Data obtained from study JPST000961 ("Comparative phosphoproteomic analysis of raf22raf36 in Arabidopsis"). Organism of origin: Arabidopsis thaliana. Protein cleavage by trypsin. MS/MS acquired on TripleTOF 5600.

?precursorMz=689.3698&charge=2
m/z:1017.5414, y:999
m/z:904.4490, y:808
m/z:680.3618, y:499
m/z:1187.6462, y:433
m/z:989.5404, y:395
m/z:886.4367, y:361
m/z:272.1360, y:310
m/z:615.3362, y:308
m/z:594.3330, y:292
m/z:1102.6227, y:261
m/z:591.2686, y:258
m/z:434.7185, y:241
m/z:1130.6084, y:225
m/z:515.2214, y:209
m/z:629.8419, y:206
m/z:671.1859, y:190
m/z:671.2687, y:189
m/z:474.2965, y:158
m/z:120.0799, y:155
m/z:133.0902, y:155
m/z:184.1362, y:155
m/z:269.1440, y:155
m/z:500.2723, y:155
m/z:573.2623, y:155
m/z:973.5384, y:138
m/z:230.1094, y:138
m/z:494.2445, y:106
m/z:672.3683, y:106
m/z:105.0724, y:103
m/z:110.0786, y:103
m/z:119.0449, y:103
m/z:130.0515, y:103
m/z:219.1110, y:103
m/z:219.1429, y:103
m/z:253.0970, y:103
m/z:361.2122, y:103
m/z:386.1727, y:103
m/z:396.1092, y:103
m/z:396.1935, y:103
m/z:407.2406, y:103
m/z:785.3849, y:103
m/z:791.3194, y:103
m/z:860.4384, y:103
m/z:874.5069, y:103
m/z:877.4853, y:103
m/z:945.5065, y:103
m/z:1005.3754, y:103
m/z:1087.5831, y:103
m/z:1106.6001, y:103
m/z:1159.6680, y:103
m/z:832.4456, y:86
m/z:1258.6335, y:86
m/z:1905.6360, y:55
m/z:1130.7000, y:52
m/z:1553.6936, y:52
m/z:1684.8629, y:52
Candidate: DRPFVTSTIIGAT [high]
Modified residues: none
Calculated monoisotopic mass: 1376.7300 Da
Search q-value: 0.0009
Specificity: one end was not made by the enzyme
Order not fixed by the main ion series: D1-R2, P3-V5, T6-T8
Annotated peaks: {"b9": 1017.5414, "b8": 904.4490, "parent-H2O^2+": 680.3618, "b11": 1187.6462, "a9": 989.5404, "b8-H2O": 886.4367, "b2": 272.1360, "b5": 615.3362, "b11^2+": 594.3330, "a10": 1102.6227, "b10": 1130.6084, "b12^2+": 629.8419, "y5": 474.2965, "imm F": 120.0799, "b9-H2O^2+": 500.2723, "y3-H2O": 230.1094, "y4": 361.2122, "b7-H2O": 785.3849, "y11": 1106.6001}